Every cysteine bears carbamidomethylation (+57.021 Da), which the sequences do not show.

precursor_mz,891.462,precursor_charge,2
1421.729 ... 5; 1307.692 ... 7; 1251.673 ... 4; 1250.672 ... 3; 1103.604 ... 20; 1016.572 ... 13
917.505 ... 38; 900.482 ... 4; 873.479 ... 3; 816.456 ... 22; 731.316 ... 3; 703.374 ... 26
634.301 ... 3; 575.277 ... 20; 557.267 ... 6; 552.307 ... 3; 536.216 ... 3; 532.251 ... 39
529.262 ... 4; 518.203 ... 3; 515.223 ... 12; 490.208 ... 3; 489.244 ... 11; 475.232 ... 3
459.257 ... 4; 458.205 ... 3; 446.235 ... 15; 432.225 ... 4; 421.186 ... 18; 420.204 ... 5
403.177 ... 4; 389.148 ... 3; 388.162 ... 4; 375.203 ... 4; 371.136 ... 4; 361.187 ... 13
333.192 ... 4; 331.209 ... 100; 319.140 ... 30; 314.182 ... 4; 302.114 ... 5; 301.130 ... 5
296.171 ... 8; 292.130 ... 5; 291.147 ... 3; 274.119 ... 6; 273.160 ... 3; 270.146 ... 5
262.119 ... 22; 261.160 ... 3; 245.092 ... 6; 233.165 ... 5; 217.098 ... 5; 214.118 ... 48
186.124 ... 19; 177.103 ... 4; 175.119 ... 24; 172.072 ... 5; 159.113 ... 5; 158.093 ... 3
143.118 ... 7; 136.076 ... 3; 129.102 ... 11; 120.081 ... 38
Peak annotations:
120.081,imm(F)
158.093,y1-NH3
172.072,NG internal
175.119,y1
186.124,a2
214.118,b2
233.165,IF-CO internal
261.160,IF internal
262.119,FN internal
274.119,GFS-H2O internal
292.130,GFS internal
314.182,y3-NH3
319.140,FNG internal
331.209,y3
333.192,a3
361.187,b3
375.203,IFN internal
432.225,IFNG internal
446.235,y4
458.205,b4-NH3
459.257,y8++
475.232,b4
515.223,b5-NH3
532.251,b5
552.307,y10++
557.267,y5-H2O
575.277,y5
703.374,y6
816.456,y7
900.482,y8-NH3
917.505,y8
1016.572,y9
1103.604,y10
1250.672,y11
1251.673,y11 iso1
1307.692,y12
1421.729,y13
Candidate sequences: {"[+43.0058]-GIFNGFSVTLKEDGVR": "very high"}
Modifications: carbamylation on the N-terminus | Elemental formula: C79H124N22O25 | Theoretical neutral mass: 1780.9108 Da | Share of listed intensity explained: 80% | Cleavages seen: 13 of 15 | Stretches of unproven order: G1-I2, G14-V15

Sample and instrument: Origin (species): Homo sapiens. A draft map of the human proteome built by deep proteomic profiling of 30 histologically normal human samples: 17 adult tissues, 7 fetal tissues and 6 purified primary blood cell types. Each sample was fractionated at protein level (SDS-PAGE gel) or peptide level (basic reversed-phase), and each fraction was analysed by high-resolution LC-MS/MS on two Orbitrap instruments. The sample: clinical group: histologically normal; time: fetal; material: testis; extract: basic reversed-phase peptide fractionation; method: basic reversed-phase fractionation, LTQ Orbitrap Elite; fraction: 13. Digestion protease: trypsin. Fragment ions were generated by HCD.